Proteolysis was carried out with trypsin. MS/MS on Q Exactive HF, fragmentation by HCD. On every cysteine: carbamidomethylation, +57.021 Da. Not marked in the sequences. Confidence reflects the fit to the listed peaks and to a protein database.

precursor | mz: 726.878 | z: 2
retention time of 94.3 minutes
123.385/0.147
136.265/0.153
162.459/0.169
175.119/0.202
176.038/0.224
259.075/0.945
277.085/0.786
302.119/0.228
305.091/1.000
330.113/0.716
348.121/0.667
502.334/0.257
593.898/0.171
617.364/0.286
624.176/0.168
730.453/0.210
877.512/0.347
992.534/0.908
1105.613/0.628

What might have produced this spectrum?
(fo)-M(ox)TALDFIDTLIR [highly likely]

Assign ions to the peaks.
y1 = 175.119, y4 = 502.334, y5 = 617.364, y6 = 730.453, y7 = 877.512, y8 = 992.534, y9 = 1105.613, b1 = 176.038, b2 = 277.085, b3 = 348.121, b2-H2O = 259.075, b3-H2O = 330.113

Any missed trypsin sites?
None.

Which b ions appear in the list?
b1, b2 and b3.

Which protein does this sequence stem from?
Elongation factor 3 (SMACR_03040, A0A8S8ZNZ7), residues 153 to 164.

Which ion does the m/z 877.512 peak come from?
The m/z 877.512 peak is y7, meaning the last 7 residues (FIDTLIR), charge 1+.